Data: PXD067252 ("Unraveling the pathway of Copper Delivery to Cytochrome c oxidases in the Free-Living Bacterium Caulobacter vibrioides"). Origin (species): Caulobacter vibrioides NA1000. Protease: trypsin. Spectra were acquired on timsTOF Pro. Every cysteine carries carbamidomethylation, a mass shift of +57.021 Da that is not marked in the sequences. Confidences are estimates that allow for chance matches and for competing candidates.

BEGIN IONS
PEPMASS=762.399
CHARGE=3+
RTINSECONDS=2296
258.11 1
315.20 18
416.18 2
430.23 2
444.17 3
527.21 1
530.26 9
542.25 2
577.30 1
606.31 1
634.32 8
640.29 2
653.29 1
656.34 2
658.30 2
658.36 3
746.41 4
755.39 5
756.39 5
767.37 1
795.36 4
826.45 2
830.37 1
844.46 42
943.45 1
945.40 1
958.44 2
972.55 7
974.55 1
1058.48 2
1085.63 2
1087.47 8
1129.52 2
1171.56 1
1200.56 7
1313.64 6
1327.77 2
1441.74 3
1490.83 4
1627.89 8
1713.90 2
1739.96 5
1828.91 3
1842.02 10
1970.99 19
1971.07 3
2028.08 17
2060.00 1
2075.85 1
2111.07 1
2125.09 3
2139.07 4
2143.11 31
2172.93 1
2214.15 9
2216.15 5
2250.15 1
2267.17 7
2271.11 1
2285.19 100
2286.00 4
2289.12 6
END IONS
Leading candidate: AADGETLHYEILKPIGFDPAK, almost certain, 99%
Calculated mass: 2284.1739 Da | Explained intensity: 84% | Protein: Xaa-pro dipeptidyl-peptidase (CCNA_02237, A0A0H3CBJ5) | Species: Caulobacter vibrioides | Precursor neutral mass: 2284.175 Da | Order not shown by the fragments: T6-L7, P14-I15, P19-A20
Peak labels: p at 2285.19, y8 at 844.46, y19 at 2143.11, b18 at 1970.99, y3 at 315.20, y18 at 2028.08, y16 at 1842.02, PIGFD internal at 530.26, y20 at 2214.15, y14 at 1627.89, b10 at 1087.47, y6 at 634.32, y9 at 972.55, b11 at 1200.56, b12 at 1313.64, p-H2O³⁺ at 756.39, b8 at 795.36, y13 at 1490.83, b20 at 2139.07, b13 at 1441.74, y17 at 1971.07, b5 at 444.17, y19-H2O at 2125.09, y10 at 1085.63, b9 at 958.44, b15²⁺ at 826.45, b7-H2O at 640.29, b7 at 658.30, a5 at 416.18, y4 at 430.23, y12 at 1327.77, b3 at 258.11, y5 at 577.30, a8 at 767.37, b6-H2O at 527.21